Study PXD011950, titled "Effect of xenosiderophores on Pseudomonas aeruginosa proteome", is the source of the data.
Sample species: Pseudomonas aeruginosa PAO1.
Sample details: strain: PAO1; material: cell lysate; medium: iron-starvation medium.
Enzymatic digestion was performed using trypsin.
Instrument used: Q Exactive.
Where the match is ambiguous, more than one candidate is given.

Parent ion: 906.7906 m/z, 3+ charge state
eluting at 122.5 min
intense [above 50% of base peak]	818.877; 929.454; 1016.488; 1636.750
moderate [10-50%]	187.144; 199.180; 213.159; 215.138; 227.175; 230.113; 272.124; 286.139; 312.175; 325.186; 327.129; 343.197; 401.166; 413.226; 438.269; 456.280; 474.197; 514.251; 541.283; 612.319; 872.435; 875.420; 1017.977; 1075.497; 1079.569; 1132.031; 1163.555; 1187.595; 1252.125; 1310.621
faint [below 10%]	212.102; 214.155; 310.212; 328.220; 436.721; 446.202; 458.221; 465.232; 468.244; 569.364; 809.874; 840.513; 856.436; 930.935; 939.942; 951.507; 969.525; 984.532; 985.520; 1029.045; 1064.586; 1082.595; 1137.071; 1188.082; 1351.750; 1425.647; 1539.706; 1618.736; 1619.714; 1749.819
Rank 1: ILTQIDGVELPNDFFSGPYAQTHR
P(correct): 0.99
Modified residues: none
Molecular formula: C123H184N32O38
Calculated mass: 2717.3449 Da
Precursor error: +1.9 ppm
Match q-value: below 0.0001
From protein: Heme/hemoglobin uptake outer membrane receptor PhuR (phuR, Q9HV88)
Position in protein: 102-125
Observed mass: 2717.350 Da
Interpreted peaks: 187.144: int(LT-CO) | 199.180: a2 | 212.102: int(PN) | 215.138: int(LT) | 227.175: b2 | 230.113: int(TQ) | 272.124: int(DGV) | 286.139: int(IDG) | 310.212: b3-H2O | 312.175: y2 | 325.186: int(LPN) | 327.129: int(PND) | 328.220: b3 | 343.197: int(LTQ) | 401.166: int(DGVE) | 413.226: y3 | 436.721: y7 2+ | 438.269: b4-H2O | 456.280: b4 | 458.221: int(TQID) | 465.232: y8 2+ | 474.197: int(PNDF) | 541.283: y4 | 569.364: b5 | 612.319: y5 | 809.874: y14-H2O 2+ | 818.877: y14 2+ | 872.435: y7 | 875.420: y15 2+ | 929.454: y8 | 930.935: y16-H2O 2+ | 939.942: y16 2+ | 951.507: b9-H2O | 969.525: b9 | 1016.488: y9 | 1017.977: y18 2+ | 1064.586: b10-H2O | 1075.497: y19 2+ | 1082.595: b10 | 1132.031: y20 2+ | 1163.555: y10 | 1310.621: y11 | 1425.647: y12 | 1539.706: y13 | 1618.736: y14-H2O | 1619.714: y14-NH3 | 1636.750: y14 | 1749.819: y15